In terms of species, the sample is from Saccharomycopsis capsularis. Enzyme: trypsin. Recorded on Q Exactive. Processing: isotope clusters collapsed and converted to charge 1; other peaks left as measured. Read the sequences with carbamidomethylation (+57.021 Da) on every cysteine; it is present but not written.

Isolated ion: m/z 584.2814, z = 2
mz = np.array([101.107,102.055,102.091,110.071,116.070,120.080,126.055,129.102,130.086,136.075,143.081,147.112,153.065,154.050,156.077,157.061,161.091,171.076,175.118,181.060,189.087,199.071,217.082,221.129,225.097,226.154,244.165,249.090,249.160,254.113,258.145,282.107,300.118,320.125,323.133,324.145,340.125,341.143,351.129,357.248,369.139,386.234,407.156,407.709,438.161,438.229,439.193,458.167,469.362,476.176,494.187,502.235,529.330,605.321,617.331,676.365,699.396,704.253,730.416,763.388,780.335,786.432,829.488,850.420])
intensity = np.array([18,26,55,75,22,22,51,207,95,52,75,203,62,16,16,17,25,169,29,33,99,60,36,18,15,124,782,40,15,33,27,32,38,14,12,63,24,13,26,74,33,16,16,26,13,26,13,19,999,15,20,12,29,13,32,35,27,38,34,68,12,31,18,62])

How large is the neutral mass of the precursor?
Computed: 1166.548 Da. Method: (m/z − 1.00728) × 2.

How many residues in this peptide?
The peptide is 11 residues long.

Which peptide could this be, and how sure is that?
ESTSSM[+15.9949]TAIPK
Posterior probability: 99%

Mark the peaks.
K immonium = 101.107; a1 = 102.055; y1-H2O = 129.102; y1-NH3 = 130.086; y1 = 147.112; a2 = 189.087; b2-H2O = 199.071; b2 = 217.082; y2-H2O = 226.154; y2 = 244.165; b3-H2O = 300.118; internal M[+15.9949]TA = 320.125; y3 = 357.248; internal SM[+15.9949]TA = 407.156; y5 = 529.330; y6 = 676.365; y7-CH4SO = 699.396; y7 = 763.388; y8-CH4SO = 786.432; y8 = 850.420

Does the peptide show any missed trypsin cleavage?
It has none.

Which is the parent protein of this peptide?
26S proteasome regulatory subunit RPN1 (DASC09_015400, A0AAV5QI99, Saccharomycopsis crataegensis), residues 72 to 82.

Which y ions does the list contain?
y1, y2, y3, y5, y6, y7 and y8.

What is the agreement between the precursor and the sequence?
We calculate m/z 584.2817, so the error is -0.6 ppm.